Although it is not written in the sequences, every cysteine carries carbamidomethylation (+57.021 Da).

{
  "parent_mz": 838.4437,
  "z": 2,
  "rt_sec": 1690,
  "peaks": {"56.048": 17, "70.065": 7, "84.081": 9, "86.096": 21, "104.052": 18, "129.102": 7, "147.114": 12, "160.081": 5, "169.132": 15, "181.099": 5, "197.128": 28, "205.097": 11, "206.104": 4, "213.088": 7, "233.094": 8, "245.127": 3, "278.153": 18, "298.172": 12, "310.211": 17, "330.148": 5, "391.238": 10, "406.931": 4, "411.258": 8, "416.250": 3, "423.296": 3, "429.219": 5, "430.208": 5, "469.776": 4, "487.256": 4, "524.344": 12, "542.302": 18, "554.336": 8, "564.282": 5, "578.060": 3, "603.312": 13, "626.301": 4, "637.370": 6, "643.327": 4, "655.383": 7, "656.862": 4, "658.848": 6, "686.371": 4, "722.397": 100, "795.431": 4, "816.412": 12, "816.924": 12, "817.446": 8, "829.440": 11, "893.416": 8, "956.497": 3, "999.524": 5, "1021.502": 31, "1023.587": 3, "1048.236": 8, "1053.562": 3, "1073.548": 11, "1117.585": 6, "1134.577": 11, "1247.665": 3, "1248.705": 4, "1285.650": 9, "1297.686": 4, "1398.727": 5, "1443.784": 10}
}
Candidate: MTPVLLPEAVPDIMK and a sodium ion in place of a proton (+21.982 Da), position not fixed by the fragments (90%)
Fragment matches: 70.07 [imm(P)]; 84.08 [imm(K-NH3)]; 86.10 [imm(L/I)]; 104.05 [imm(M)]; 129.10 [y1-H2O]; 147.11 [y1]; 169.13 [int PV-CO]; 197.13 [int PV]; 205.10 [a2]; 213.09 [int PD]; 233.09 [b2]; 278.15 [y2]; 310.21 [int PVL]; 330.15 [b3]; 391.24 [y3]; 411.26 [int TPVL]; 423.30 [int PVLL]; 429.22 [b4]; 542.30 [b5]; 603.31 [y5]; 637.37 [b6-H2O]; 655.38 [b6]; 722.40 [y13^2]; 829.44 [precursor-H2O^2]; 956.50 [b9-H2O]; 1021.50 [y9]; 1073.55 [b10]; 1134.58 [y10]; 1247.67 [y11]; 1285.65 [b12]; 1398.73 [b13]; 1443.78 [y13]

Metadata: The enzyme used for digestion was trypsin. Fragmented by CID.